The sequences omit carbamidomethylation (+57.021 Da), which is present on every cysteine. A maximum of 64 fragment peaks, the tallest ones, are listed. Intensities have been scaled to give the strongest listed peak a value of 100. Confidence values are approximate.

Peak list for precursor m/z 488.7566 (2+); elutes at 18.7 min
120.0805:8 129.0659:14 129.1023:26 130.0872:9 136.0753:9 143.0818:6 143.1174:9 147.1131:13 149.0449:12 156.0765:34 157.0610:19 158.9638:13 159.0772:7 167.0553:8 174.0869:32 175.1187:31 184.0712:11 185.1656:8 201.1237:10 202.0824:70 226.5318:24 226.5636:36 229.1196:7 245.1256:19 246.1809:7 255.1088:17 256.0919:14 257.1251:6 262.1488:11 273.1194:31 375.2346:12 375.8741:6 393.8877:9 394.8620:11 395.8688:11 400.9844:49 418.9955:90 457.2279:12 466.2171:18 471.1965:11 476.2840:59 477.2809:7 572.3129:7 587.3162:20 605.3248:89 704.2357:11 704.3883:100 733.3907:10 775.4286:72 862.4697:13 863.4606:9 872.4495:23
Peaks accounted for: [(175.1187, "y1 +R"), (262.1488, "y2 +S"), (375.2346, "y3 +I"), (476.2840, "y4 +T"), (605.3248, "y5 +E"), (704.3883, "y6 +V"), (775.4286, "y7 +A"), (862.4697, "y8 +S"), (202.0824, "b2 +NS"), (273.1194, "b3 +A"), (587.3162, "y5-H2O"), (184.0712, "b2-H2O"), (255.1088, "b3-H2O"), (256.0919, "b3-NH3"), (174.0869, "a2"), (245.1256, "a3"), (159.0772, "internal SA"), (201.1237, "internal IS"), (229.1196, "internal VE")]
ID: NSAVETISR (confidence 99%)
Modified residues: none
Calculated mass: 975.4985 Da
Precursor error: +0.1 ppm
Bond coverage: 8 of 8
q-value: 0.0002

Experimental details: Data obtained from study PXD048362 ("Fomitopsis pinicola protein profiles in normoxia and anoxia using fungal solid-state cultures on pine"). Organism(s): Fomitopsis pinicola. Proteolytic enzyme: trypsin. The data come from Orbitrap Exploris 480.